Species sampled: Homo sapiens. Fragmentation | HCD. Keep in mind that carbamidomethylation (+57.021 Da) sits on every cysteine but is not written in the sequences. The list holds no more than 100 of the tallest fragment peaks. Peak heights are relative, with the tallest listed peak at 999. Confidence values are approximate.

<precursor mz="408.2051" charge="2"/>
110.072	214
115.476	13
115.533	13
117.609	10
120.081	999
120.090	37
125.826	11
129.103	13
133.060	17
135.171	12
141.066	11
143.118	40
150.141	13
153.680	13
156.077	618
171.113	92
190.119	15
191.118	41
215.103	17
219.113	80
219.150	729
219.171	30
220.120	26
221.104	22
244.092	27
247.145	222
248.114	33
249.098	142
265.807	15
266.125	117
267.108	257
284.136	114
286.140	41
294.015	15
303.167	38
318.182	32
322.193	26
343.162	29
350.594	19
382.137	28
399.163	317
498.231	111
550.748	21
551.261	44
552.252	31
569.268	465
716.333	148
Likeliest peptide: VFAVDQH
Probability correct: 99%
Mods: none | Monoisotopic mass: 814.3974 Da | Mass error: -2.1 ppm | Explained intensity: 89% | Order taken from the database: none
Annotation: immonium H 110.072 | immonium F 120.081 | internal AV-28 143.118 | y1 156.077 | internal AV 171.113 | internal FA-28 191.118 | internal VD 215.103 | internal FA 219.113 | a2 219.150 | internal DQ 244.092 | b2 247.145 | y2-18 266.125 | y2-17 267.108 | y2 284.136 | internal AVD 286.140 | b3 318.182 | internal VDQ 343.162 | y3-17 382.137 | y3 399.163 | y4 498.231 | y5-18 551.261 | y5 569.268 | y6 716.333